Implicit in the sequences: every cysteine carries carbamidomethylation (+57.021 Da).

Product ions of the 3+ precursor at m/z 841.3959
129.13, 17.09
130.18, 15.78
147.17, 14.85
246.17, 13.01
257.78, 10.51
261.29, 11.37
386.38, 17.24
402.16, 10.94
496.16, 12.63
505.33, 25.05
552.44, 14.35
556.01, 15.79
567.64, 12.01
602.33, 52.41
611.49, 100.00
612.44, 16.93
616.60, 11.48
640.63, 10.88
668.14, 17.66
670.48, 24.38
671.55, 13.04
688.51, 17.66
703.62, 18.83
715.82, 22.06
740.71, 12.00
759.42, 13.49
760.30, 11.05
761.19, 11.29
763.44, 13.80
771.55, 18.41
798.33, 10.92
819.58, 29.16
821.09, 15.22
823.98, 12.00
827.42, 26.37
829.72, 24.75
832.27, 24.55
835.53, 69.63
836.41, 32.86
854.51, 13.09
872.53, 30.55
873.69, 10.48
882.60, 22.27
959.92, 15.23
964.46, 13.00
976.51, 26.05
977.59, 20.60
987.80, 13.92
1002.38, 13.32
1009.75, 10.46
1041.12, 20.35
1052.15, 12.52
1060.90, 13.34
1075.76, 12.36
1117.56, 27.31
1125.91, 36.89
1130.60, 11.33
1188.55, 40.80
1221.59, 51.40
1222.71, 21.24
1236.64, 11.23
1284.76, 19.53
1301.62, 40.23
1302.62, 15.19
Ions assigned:
129.13	y(1)-H2O
147.17	y(1)
246.17	y(2)
386.38	y(9)²⁺
402.16	b(4)
505.33	y(11)²⁺
602.33	y(13)-H2O²⁺
611.49	y(13)²⁺
668.14	y(14)²⁺
670.48	y(8)
671.55	y(8) iso1
703.62	y(15)²⁺
759.42	b(7)
761.19	y(16)²⁺
771.55	y(9)
798.33	b(8)-H2O
835.53	p-H2O³⁺
872.53	y(10)
873.69	y(10) iso1
882.60	y(18)²⁺
1002.38	b(9)
1009.75	y(11)
1041.12	b(21)²⁺
1117.56	b(10)
1125.91	y(22)²⁺
1188.55	b(11)
1221.59	y(13)
1222.71	y(13) iso1
1301.62	b(12)
1302.62	b(12) iso1
Proposed sequence: [+43.0058]-GTAEGHYGWDAIPDHTTGGGGPVVK
Posterior probability: 0.45
Observed mass: 2521.166 Da

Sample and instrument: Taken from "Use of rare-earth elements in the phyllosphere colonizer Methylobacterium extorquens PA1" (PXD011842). Material from Methylorubrum extorquens PA1 was analysed. The sample: strain: PA1; material: bacterial cells; setting: in planta (Arabidopsis thaliana phyllosphere). Proteolysis: trypsin. Instrument: Orbitrap Fusion, HCD. Fragment m/z values are accurate only to about 0.5.